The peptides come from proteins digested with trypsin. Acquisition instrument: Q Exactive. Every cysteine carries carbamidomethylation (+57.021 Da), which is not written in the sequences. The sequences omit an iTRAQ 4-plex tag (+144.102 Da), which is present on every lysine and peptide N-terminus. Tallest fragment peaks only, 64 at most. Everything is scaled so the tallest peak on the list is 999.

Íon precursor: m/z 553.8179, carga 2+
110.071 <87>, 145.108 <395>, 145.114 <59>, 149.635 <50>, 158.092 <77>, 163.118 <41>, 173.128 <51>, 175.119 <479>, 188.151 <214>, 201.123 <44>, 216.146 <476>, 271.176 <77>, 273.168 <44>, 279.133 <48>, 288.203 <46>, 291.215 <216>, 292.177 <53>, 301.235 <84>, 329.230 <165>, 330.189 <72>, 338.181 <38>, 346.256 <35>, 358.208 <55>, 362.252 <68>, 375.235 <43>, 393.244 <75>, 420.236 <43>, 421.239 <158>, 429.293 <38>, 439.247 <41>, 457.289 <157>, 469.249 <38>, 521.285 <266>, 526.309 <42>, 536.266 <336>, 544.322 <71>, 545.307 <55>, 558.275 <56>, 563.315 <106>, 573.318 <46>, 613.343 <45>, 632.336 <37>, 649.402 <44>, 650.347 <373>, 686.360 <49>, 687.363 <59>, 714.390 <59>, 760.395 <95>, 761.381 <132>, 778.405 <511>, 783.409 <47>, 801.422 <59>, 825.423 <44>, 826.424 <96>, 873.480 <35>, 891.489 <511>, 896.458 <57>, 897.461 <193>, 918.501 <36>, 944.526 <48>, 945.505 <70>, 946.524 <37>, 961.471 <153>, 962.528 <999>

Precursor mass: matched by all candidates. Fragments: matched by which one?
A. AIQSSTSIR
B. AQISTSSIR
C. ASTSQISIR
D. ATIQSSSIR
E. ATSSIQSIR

Select A (AIQSSTSIR). Per candidate, the matched b and y ions number 11 for A, 9 for B, 5 for C, 5 for D and 5 for E.

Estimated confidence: 99%
Peak annotations: intact tag (145.108) | y1-NH3+ (158.092) | internal-SI-CO (173.128) | y1+ (175.119) | a1+ (188.151) | internal-SI (201.123) | b1+ (216.146) | y2-NH3+ (271.176) | y2+ (288.203) | a2+ (301.235) | b2+ (329.230) | y3-NH3+ (358.208) | y3+ (375.235) | a3+ (429.293) | b3+ (457.289) | b4-H2O+ (526.309) | b4+ (544.322) | parent-NH3++ (545.307) | y5+ (563.315) | b5-H2O+ (613.343) | y6-H2O+ (632.336) | y6+ (650.347) | b6-H2O+ (714.390) | y7-H2O+ (760.395) | y7-NH3+ (761.381) | y7+ (778.405) | b7-H2O+ (801.422) | y8-H2O+ (873.480) | y8+ (891.489)